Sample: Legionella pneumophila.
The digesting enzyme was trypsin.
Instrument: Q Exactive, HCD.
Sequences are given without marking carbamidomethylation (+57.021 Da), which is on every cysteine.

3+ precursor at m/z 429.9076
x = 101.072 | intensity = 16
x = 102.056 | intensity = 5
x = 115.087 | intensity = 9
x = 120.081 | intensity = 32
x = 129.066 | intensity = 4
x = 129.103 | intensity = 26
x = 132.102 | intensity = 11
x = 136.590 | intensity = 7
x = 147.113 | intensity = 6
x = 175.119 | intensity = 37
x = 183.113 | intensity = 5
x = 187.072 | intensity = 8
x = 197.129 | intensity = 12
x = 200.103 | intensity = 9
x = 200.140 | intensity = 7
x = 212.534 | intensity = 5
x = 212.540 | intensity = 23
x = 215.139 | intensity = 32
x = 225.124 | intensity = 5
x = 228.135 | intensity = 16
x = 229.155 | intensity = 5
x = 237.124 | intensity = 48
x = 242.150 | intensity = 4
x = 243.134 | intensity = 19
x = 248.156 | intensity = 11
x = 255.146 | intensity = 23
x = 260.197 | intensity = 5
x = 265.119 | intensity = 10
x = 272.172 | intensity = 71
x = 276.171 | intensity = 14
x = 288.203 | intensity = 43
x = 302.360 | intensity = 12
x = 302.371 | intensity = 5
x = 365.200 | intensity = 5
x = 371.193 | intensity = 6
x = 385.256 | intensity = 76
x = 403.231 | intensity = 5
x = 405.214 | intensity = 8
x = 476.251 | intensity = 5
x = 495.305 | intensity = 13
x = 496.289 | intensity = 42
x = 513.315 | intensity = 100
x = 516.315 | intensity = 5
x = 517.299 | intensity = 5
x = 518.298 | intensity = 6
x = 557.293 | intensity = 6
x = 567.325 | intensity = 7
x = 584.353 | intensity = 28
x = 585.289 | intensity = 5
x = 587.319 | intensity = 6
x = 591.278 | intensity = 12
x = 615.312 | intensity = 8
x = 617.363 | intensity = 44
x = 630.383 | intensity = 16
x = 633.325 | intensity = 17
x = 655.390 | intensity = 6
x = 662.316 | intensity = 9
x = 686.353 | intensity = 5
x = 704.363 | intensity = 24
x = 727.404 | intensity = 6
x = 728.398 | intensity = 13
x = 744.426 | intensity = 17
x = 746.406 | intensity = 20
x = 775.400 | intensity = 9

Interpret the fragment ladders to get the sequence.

Precursor record: m/z 429.9076 | charge 3+ | neutral mass 1286.701 Da.

Beginning at water plus a proton (19.018), read the y ions from the C-terminus:
y1 175.119: +156.101 = R
y2 272.172: +97.053 = P
y3 385.256: +113.084 = L/I
y4 513.315: +128.059 = Q
y5 584.353: +71.038 = A
y6 655.390: +71.037 = A
Gap between the last y ion and the whole peptide (MH+): 632.32 = an open gap

b-ion series, N-terminus onward, starting at 1.007 (a proton):
b2 276.171: +275.164 = perhaps F + K (order unknown)
b3 405.214: +129.043 = E
b4 518.298: +113.084 = L/I
b5 633.325: +115.027 = D
b6 704.363: +71.038 = A
b7 775.400: +71.037 = A

These singly charged ions give only part of the sequence: (275.164 Da)ELDAAQLPR. Leu and Ile weigh the same, so both are written L.

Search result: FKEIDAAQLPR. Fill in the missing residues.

FK accounts for the 275.164 gap (calc. 275.163).
Whole peptide: calculated 1286.698 Da, measured 1286.701.

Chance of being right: 99%
Peak annotations: 175.119 = y1 | 272.172 = y2 | 136.590 = y2^2 | 385.256 = y3 | 513.315 = y4 | 584.353 = y5 | 655.390 = y6 | 276.171 = b2 | 405.214 = b3 | 518.298 = b4 | 633.325 = b5 | 704.363 = b6 | 775.400 = b7 | 255.146 = y2-NH3 | 495.305 = y4-H2O | 496.289 = y4-NH3 | 567.325 = y5-NH3 | 615.312 = b5-H2O | 686.353 = b6-H2O | 187.072 = internal-DA | 200.103 = internal-AQ | 242.150 = internal-QL | 371.193 = internal-IDAA | 101.072 = immonium Q | 102.056 = immonium E | 120.081 = immonium F
Another precursor seems to contribute: IETIDIR (2+, m/z 430.25): 243.134 = b2 | 288.203 = y2 | 403.231 = y3 | 516.315 = y4 | 617.363 = y5 | 746.406 = y6